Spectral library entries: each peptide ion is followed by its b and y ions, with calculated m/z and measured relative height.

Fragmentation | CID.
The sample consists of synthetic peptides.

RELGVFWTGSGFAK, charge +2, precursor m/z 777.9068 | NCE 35
    Masse 218.150 Int. 5 <y2>
    Masse 286.151 Int. 10 <b2>
    Masse 334.174 Int. 4 <y7++>
    Masse 365.218 Int. 17 <y3>
    Masse 399.235 Int. 10 <b3>
    Masse 422.240 Int. 36 <y4>
    Masse 427.214 Int. 5 <y8++>
    Masse 444.740 Int. 3 <b7++>
    Masse 456.257 Int. 18 <b4>
    Masse 495.264 Int. 10 <b8++>
    Masse 500.748 Int. 17 <y9++>
    Masse 509.272 Int. 26 <y5>
    Masse 523.775 Int. 6 <b9++>
    Masse 550.282 Int. 9 <y10++>
    Masse 555.325 Int. 84 <b5>
    Masse 566.293 Int. 51 <y6>
    Masse 567.291 Int. 29 <b10++>
    Masse 578.793 Int. 64 <y11++>
    Masse 595.801 Int. 12 <b11++>
    Masse 635.335 Int. 6 <y12++>
    Masse 667.341 Int. 77 <y7>
    Masse 669.336 Int. 21 <b12++>
    Masse 699.856 Int. 10 <y13++>
    Masse 702.393 Int. 100 <b6>
    Masse 704.854 Int. 44 <b13++>
    Masse 853.420 Int. 62 <y8>
    Masse 888.473 Int. 96 <b7>
    Masse 989.520 Int. 68 <b8>
    Masse 1000.489 Int. 68 <y9>
    Masse 1046.542 Int. 27 <b9>
    Masse 1099.557 Int. 8 <y10>
    Masse 1133.574 Int. 39 <b10>
    Masse 1156.579 Int. 17 <y11>
    Masse 1190.595 Int. 55 <b11>
    Masse 1269.663 Int. 18 <y12>
    Masse 1337.664 Int. 68 <b12>
    Masse 1398.705 Int. 21 <y13>
    Masse 1408.701 Int. 92 <b13>

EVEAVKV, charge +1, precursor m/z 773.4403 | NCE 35
    Masse 229.118 Int. 12 <b2>
    Masse 246.181 Int. 23 <y2>
    Masse 345.250 Int. 17 <y3>
    Masse 358.161 Int. 12 <b3>
    Masse 416.287 Int. 21 <y4>
    Masse 429.198 Int. 100 <b4>
    Masse 528.266 Int. 93 <b5>
    Masse 545.329 Int. 19 <y5>
    Masse 644.398 Int. 17 <y6>
    Masse 656.361 Int. 13 <b6>

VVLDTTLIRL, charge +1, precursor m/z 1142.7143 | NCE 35
    Masse 401.287 Int. 2 <y3>
    Masse 514.371 Int. 2 <y4>
    Masse 615.419 Int. 2 <y5>
    Masse 629.350 Int. 2 <b6>
    Masse 716.466 Int. 100 <y6>
    Masse 742.435 Int. 5 <b7>
    Masse 831.493 Int. 6 <y7>
    Masse 855.519 Int. 2 <b8>
    Masse 944.578 Int. 1 <y8>
    Masse 1011.620 Int. 23 <b9>

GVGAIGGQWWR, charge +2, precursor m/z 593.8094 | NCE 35
    Masse 175.119 Int. 1 <y1>
    Masse 214.119 Int. 3 <b3>
    Masse 285.156 Int. 15 <b4>
    Masse 361.198 Int. 9 <y2>
    Masse 398.240 Int. 27 <b5>
    Masse 451.735 Int. 5 <y7++>
    Masse 455.261 Int. 6 <b6>
    Masse 487.254 Int. 2 <y8++>
    Masse 512.283 Int. 1 <b7>
    Masse 515.765 Int. 20 <y9++>
    Masse 547.278 Int. 9 <y3>
    Masse 565.299 Int. 2 <y10++>
    Masse 640.341 Int. 3 <b8>
    Masse 675.336 Int. 4 <y4>
    Masse 732.358 Int. 21 <y5>
    Masse 789.379 Int. 100 <y6>
    Masse 826.421 Int. 6 <b9>
    Masse 902.463 Int. 33 <y7>
    Masse 973.500 Int. 1 <y8>
    Masse 1012.500 Int. 6 <b10>
    Masse 1030.522 Int. 6 <y9>

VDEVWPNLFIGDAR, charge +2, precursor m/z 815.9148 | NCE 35
    Masse 246.156 Int. 2 <y2>
    Masse 344.145 Int. 8 <b3>
    Masse 418.204 Int. 4 <y4>
    Masse 443.214 Int. 9 <b4>
    Masse 501.772 Int. 2 <y9++>
    Masse 531.289 Int. 6 <y5>
    Masse 594.812 Int. 13 <y10++>
    Masse 629.293 Int. 33 <b5>
    Masse 678.357 Int. 9 <y6>
    Masse 708.867 Int. 3 <y12++>
    Masse 726.346 Int. 2 <b6>
    Masse 791.441 Int. 1 <y7>
    Masse 905.484 Int. 3 <y8>
    Masse 953.473 Int. 5 <b8>
    Masse 1002.537 Int. 100 <y9>
    Masse 1100.541 Int. 3 <b9>
    Masse 1188.616 Int. 32 <y10>
    Masse 1213.625 Int. 5 <b10>
    Masse 1287.684 Int. 2 <y11>
    Masse 1385.674 Int. 2 <b12>

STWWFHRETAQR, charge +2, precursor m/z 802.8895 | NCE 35
    Masse 303.178 Int. 8 <y2>
    Masse 374.215 Int. 18 <y3>
    Masse 375.166 Int. 18 <b3>
    Masse 423.190 Int. 3 <b6++>
    Masse 449.236 Int. 10 <y7++>
    Masse 475.262 Int. 100 <y4>
    Masse 522.770 Int. 18 <y8++>
    Masse 561.246 Int. 21 <b4>
    Masse 565.762 Int. 3 <b8++>
    Masse 604.305 Int. 72 <y5>
    Masse 616.286 Int. 41 <b9++>
    Masse 651.804 Int. 21 <b10++>
    Masse 708.314 Int. 36 <b5>
    Masse 715.834 Int. 62 <b11++>
    Masse 759.373 Int. 44 <y11++>
    Masse 760.406 Int. 26 <y6>
    Masse 845.373 Int. 26 <b6>
    Masse 897.465 Int. 13 <y7>
    Masse 1001.474 Int. 33 <b7>
    Masse 1044.533 Int. 13 <y8>
    Masse 1130.517 Int. 90 <b8>
    Masse 1230.613 Int. 5 <y9>
    Masse 1231.564 Int. 18 <b9>
    Masse 1302.601 Int. 26 <b10>
    Masse 1430.660 Int. 85 <b11>

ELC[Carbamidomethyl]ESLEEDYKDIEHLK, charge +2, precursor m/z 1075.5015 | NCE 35
    Masse 397.256 Int. 20 <y3>
    Masse 403.165 Int. 6 <b3>
    Masse 523.287 Int. 2 <y8++>
    Masse 526.298 Int. 25 <y4>
    Masse 532.207 Int. 5 <b4>
    Masse 619.239 Int. 6 <b5>
    Masse 639.382 Int. 53 <y5>
    Masse 645.322 Int. 6 <y10++>
    Masse 698.800 Int. 3 <b11++>
    Masse 709.844 Int. 8 <y11++>
    Masse 732.323 Int. 16 <b6>
    Masse 754.409 Int. 48 <y6>
    Masse 756.314 Int. 6 <b12++>
    Masse 766.386 Int. 11 <y12++>
    Masse 809.902 Int. 23 <y13++>
    Masse 812.856 Int. 8 <b13++>
    Masse 861.366 Int. 14 <b7>
    Masse 874.423 Int. 17 <y14++>
    Masse 877.377 Int. 5 <b14++>
    Masse 882.504 Int. 39 <y7>
    Masse 945.907 Int. 38 <b15++>
    Masse 954.438 Int. 45 <y15++>
    Masse 990.408 Int. 16 <b8>
    Masse 1002.449 Int. 97 <b16++>
    Masse 1045.568 Int. 100 <y8>
    Masse 1105.435 Int. 12 <b9>
    Masse 1160.595 Int. 53 <y9>
    Masse 1268.499 Int. 8 <b10>
    Masse 1289.637 Int. 53 <y10>
    Masse 1396.594 Int. 5 <b11>
    Masse 1418.680 Int. 45 <y11>
    Masse 1511.621 Int. 41 <b12>
    Masse 1531.764 Int. 20 <y12>
    Masse 1618.796 Int. 17 <y13>
    Masse 1624.705 Int. 19 <b13>
    Masse 1747.839 Int. 5 <y14>
    Masse 1753.747 Int. 30 <b14>
    Masse 1890.806 Int. 6 <b15>
    Masse 1907.869 Int. 2 <y15>

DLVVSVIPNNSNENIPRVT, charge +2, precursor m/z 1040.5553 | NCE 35
    Masse 328.187 Int. 2 <b3>
    Masse 427.255 Int. 3 <b4>
    Masse 472.288 Int. 37 <y4>
    Masse 514.287 Int. 2 <b5>
    Masse 585.372 Int. 4 <y5>
    Masse 613.356 Int. 8 <b6>
    Masse 677.839 Int. 5 <y12++>
    Masse 699.415 Int. 4 <y6>
    Masse 726.440 Int. 20 <b7>
    Masse 734.381 Int. 3 <y13++>
    Masse 827.431 Int. 4 <y15++>
    Masse 828.457 Int. 3 <y7>
    Masse 876.966 Int. 5 <y16++>
    Masse 926.500 Int. 2 <y17++>
    Masse 931.492 Int. 2 <b17++>
    Masse 942.500 Int. 2 <y8>
    Masse 981.026 Int. 8 <b18++>
    Masse 1029.532 Int. 1 <y9>
    Masse 1138.610 Int. 1 <b11>
    Masse 1143.575 Int. 2 <y10>
    Masse 1257.618 Int. 2 <y11>
    Masse 1354.671 Int. 100 <y12>
    Masse 1381.696 Int. 2 <b13>
    Masse 1467.755 Int. 19 <y13>
    Masse 1495.739 Int. 2 <b14>
    Masse 1566.823 Int. 2 <y14>
    Masse 1608.823 Int. 26 <b15>
    Masse 1653.855 Int. 4 <y15>

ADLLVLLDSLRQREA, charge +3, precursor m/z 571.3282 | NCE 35
    Masse 187.071 Int. 2 <b2>
    Masse 300.155 Int. 14 <b3>
    Masse 330.183 Int. 1 <y5++>
    Masse 386.725 Int. 3 <y6++>
    Masse 413.239 Int. 15 <b4>
    Masse 430.241 Int. 7 <y7++>
    Masse 487.754 Int. 25 <y8++>
    Masse 503.257 Int. 2 <y4>
    Masse 512.308 Int. 20 <b5>
    Masse 544.296 Int. 26 <y9++>
    Masse 600.838 Int. 62 <y10++>
    Masse 605.364 Int. 3 <b11++>
    Masse 625.392 Int. 10 <b6>
    Masse 650.373 Int. 100 <y11++>
    Masse 706.915 Int. 44 <y12++>
    Masse 738.476 Int. 7 <b7>
    Masse 763.457 Int. 53 <y13++>
    Masse 811.965 Int. 2 <b14++>
    Masse 820.970 Int. 5 <y14++>
    Masse 853.503 Int. 1 <b8>

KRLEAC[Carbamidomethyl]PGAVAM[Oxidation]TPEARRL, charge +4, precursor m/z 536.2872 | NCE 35
    Masse 215.466 Int. 1 <y5+++>
    Masse 258.174 Int. 1 <y4++>
    Masse 299.687 Int. 2 <b5++>
    Masse 371.222 Int. 9 <y6++>
    Masse 379.703 Int. 25 <b6++>
    Masse 387.213 Int. 1 <y10+++>
    Masse 421.746 Int. 1 <y7++>
    Masse 428.229 Int. 4 <b7++>
    Masse 456.740 Int. 6 <b8++>
    Masse 462.250 Int. 80 <y13+++>
    Masse 492.258 Int. 9 <b9++>
    Masse 495.263 Int. 4 <y8++>
    Masse 515.341 Int. 5 <y4>
    Masse 527.330 Int. 8 <b4>
    Masse 530.782 Int. 1 <y9++>
    Masse 580.316 Int. 24 <y10++>
    Masse 598.367 Int. 3 <b5>
    Masse 615.835 Int. 10 <y11++>
    Masse 644.384 Int. 14 <y5>
    Masse 650.829 Int. 2 <b12++>
    Masse 671.016 Int. 1 <b18+++>
    Masse 672.016 Int. 2 <y18+++>
    Masse 692.872 Int. 100 <y13++>
    Masse 741.437 Int. 3 <y6>
    Masse 758.398 Int. 6 <b6>
    Masse 772.887 Int. 1 <y14++>

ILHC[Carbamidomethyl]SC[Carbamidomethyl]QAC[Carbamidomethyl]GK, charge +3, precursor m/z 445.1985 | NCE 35
    Masse 204.134 Int. 7 <y2>
    Masse 218.105 Int. 2 <y4++>
    Masse 227.175 Int. 5 <b2>
    Masse 282.134 Int. 5 <y5++>
    Masse 306.152 Int. 7 <b5++>
    Masse 362.149 Int. 9 <y6++>
    Masse 364.165 Int. 41 <y3>
    Masse 386.167 Int. 30 <b6++>
    Masse 405.665 Int. 6 <y7++>
    Masse 435.202 Int. 100 <y4>
    Masse 485.715 Int. 24 <b8++>
    Masse 524.265 Int. 5 <b4>
    Masse 554.210 Int. 42 <y9++>
    Masse 563.261 Int. 67 <y5>
    Masse 565.731 Int. 7 <b9++>
    Masse 594.241 Int. 4 <b10++>
    Masse 611.297 Int. 59 <b5>
    Masse 723.291 Int. 4 <y6>
    Masse 771.328 Int. 8 <b6>
    Masse 810.323 Int. 1 <y7>
    Masse 899.386 Int. 2 <b7>
    Masse 970.354 Int. 2 <y8>